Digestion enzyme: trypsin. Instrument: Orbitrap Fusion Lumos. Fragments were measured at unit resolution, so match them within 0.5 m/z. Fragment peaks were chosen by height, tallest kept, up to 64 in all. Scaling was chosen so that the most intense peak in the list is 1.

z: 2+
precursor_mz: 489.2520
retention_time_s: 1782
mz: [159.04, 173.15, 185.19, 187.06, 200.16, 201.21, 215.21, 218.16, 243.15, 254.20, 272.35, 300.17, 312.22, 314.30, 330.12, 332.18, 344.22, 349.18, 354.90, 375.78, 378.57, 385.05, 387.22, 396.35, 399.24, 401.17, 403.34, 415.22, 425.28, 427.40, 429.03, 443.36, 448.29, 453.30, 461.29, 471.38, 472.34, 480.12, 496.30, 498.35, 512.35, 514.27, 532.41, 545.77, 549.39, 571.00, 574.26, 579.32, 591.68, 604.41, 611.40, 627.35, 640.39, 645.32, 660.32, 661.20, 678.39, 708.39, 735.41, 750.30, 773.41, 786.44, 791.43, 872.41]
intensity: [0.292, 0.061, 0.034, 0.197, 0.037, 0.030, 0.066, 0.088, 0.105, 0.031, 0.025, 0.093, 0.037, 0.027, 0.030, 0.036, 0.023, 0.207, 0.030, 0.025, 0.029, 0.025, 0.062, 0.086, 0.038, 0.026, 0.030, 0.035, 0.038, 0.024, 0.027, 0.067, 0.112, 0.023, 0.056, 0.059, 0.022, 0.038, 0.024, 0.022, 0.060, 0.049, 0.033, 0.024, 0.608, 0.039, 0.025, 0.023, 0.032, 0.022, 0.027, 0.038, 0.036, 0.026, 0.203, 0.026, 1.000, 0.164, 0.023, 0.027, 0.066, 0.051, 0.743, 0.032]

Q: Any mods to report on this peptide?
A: The answer is no.

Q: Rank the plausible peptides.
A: DALETVMAK, 99%

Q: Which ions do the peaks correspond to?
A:
- a2, 159.04
- b2, 187.06
- y2-H2O, 200.16
- y2, 218.16
- b3, 300.17
- y3-NH3, 332.18
- y3, 349.18
- y7^2+, 396.35
- y4, 448.29
- y5, 549.39
- b6-H2O, 611.40
- y6-H2O, 660.32
- y6-H2O 13C, 661.20
- y6, 678.39
- y7-H2O, 773.41
- y7, 791.43

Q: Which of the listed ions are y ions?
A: y2, y3, y4, y5, y6 and y7.

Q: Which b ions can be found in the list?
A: b2 and b3.

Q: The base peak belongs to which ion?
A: The peak at m/z 678.39 is assigned to y6, which represents the last 6 residues (ETVMAK), charge 1+.